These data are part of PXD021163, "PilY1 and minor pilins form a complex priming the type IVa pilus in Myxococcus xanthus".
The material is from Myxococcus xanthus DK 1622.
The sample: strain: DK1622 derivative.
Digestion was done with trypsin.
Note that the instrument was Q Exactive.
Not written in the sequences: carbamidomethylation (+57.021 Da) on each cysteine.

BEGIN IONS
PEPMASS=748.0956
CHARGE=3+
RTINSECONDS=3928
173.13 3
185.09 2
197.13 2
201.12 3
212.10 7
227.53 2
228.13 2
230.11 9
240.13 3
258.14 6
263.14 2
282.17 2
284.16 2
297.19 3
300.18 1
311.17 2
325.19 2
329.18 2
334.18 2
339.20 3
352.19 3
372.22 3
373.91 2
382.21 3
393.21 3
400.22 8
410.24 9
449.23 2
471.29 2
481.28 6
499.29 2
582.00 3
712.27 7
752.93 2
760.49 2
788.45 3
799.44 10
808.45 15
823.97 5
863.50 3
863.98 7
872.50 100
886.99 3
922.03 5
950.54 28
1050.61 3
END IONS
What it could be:
- AASLGVPAASLGATLRAFLGRDK, 90%
Elemental formula: C99H168N30O29; Calculated mass: 2241.2593 Da; Error: +2.5 ppm; Bond coverage: 7 of 22; From protein: RND transporter, hydrophobe/amphiphile efflux-1 (HAE1) family (MXAN_2967, Q1D847); Location: 710-732; Taxon: Myxococcus xanthus; Residues whose order the peaks leave open: A1-S3, S10-K23
Annotated peaks: {"internal-SL-CO": 173.13, "internal-VP": 197.13, "internal-SL": 201.12, "b3-H2O": 212.10, "b3": 230.11, "internal-PAA": 240.13, "internal-SLG": 258.14, "b4-H2O": 325.19, "internal-ASLG": 329.18, "internal-VPAA": 339.20, "a5": 372.22, "b5-H2O": 382.21, "b5": 400.22, "a6": 471.29, "b6-H2O": 481.28, "b6": 499.29, "y14²⁺": 752.93, "y15²⁺": 788.45, "y16²⁺": 823.97, "y17-H2O²⁺": 863.50, "y17-NH3²⁺": 863.98, "y17²⁺": 872.50, "y18²⁺": 922.03, "y19²⁺": 950.54}